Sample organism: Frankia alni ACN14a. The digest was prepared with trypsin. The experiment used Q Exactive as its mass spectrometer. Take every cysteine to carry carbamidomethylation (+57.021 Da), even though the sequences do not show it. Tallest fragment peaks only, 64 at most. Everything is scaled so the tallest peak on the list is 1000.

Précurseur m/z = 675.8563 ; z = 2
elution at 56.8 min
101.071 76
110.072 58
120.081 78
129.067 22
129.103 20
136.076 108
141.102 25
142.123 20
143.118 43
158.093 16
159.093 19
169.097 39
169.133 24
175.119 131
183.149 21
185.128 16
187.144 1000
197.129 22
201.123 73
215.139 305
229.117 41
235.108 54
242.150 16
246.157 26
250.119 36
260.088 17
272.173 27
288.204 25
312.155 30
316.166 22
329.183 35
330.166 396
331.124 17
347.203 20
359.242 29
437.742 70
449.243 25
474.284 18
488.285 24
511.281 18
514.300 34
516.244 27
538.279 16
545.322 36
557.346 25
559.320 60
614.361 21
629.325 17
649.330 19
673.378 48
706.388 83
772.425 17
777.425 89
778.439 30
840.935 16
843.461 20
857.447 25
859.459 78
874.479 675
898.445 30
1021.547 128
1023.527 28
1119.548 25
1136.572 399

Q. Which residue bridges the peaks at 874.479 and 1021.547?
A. Difference 147.068, in line with phenylalanine (F) (residue mass 147.068).

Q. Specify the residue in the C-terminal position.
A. The residue is arginine (R).

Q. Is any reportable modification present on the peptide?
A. No modifications to list.

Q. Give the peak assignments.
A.
mz,ion
175.119,y1 +R
246.157,y2 +A
359.242,y3 +I
488.285,y4 +E
559.320,y5 +A
706.388,y6 +F
777.425,y7 +A
874.479,y8 +P
437.742,y8 2+
1021.547,y9 +F
511.281,y9 2+
1136.572,y10 +D
215.139,b2 +TI
330.166,b3 +D
158.093,y1-NH3
857.447,y8-NH3
1119.548,y10-NH3
197.129,b2-H2O
312.155,b3-H2O
187.144,a2
141.102,internal PA-CO
169.097,internal PA
185.128,internal IA
201.123,internal ID-CO
229.117,internal ID
316.166,internal FPA
516.244,internal PAFAE
629.325,internal PAFAEI
120.081,F immonium

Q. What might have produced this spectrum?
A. {"TIDFPAFAEIAR": 0.99}

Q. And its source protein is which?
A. Serine hydroxymethyltransferase (glyA, Q0RRM8), residues 182 to 193.